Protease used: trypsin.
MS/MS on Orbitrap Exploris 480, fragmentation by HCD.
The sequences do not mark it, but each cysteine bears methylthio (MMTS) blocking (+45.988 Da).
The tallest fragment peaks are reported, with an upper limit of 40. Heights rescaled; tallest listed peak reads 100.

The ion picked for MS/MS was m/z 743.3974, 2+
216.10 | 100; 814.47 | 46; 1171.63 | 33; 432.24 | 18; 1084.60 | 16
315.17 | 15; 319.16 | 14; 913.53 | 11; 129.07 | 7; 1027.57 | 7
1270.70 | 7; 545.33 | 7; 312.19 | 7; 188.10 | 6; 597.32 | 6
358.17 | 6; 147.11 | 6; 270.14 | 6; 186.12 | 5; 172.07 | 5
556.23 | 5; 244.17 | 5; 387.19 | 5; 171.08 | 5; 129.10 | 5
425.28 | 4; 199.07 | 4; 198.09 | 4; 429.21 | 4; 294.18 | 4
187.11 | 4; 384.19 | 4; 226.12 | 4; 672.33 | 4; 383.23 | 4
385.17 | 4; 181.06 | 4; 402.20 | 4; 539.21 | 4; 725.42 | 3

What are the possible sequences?
TNVSGNVAPTIIGDK - 99%

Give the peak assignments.
147.11: y1
319.16: y3
432.24: y4
545.33: y5
814.47: y8
913.53: y9
1027.57: y10
1084.60: y11
1171.63: y12
1270.70: y13
216.10: b2
315.17: b3
402.20: b4
672.33: b7
129.10: y1-H2O
725.42: y7-H2O
198.09: b2-H2O
199.07: b2-NH3
384.19: b4-H2O
385.17: b4-NH3
556.23: b6-NH3
188.10: a2
172.07: int. GN
187.11: int. VS
270.14: int. APT
294.18: int. PTI-H2O
312.19: int. PTI
358.17: int. NVSG
383.23: int. APTI
425.28: int. PTII
597.32: int. PTIIGD